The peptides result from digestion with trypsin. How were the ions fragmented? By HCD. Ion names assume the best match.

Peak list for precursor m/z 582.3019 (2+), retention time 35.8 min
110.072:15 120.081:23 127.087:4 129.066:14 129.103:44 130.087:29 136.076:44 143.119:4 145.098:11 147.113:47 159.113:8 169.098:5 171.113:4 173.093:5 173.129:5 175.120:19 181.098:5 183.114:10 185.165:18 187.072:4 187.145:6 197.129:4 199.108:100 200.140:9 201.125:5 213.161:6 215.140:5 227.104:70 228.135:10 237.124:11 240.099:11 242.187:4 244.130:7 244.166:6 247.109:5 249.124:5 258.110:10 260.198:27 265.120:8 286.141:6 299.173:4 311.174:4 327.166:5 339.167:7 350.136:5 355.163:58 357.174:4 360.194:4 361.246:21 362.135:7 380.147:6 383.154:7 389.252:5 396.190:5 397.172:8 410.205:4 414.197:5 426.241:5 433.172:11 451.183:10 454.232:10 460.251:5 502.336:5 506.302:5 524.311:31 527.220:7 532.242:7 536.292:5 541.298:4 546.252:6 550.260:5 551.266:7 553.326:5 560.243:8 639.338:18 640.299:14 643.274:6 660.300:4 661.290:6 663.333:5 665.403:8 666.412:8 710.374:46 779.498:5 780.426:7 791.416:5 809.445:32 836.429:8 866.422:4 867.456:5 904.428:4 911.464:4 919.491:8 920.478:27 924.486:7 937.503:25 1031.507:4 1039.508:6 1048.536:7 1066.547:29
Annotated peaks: 129.103: y1-H2O, 130.087: y1-NH3, 136.076: immonium Y, 143.119: int(VA-CO), 147.113: y1, 171.113: int(VA), 187.072: int(AD), 187.145: int(TL-CO), 197.129: int(TL-H2O), 199.108: a2, 200.140: int(QV-CO), 215.140: int(TL), 227.104: b2, 228.135: int(QV), 237.124: int(YT-CO), 240.099: int(EQ-H2O), 242.187: y2-H2O, 247.109: int(YT-H2O), 258.110: int(EQ), 260.198: y2, 265.120: int(YT), 286.141: int(VAD), 299.173: int(QVA), 327.166: a3, 350.136: int(ADY), 355.163: b3, 361.246: y3, 362.135: int(DYT-H2O), 380.147: int(DYT), 414.197: int(QVAD), 451.183: int(ADYT), 454.232: b4, 460.251: y8-H2O++, 506.302: y4-H2O, 524.311: y4, 639.338: y5, 640.299: b6, 710.374: y6, 809.445: y7, 919.491: y8-H2O, 920.478: y8-NH3, 937.503: y8, 1048.536: y9-H2O, 1066.547: y9
Top hit: PEQVADYTLK [99%]
Measured neutral mass: 1162.589 Da | Termini: one end was not made by the enzyme | Order not fixed by the main ion series: none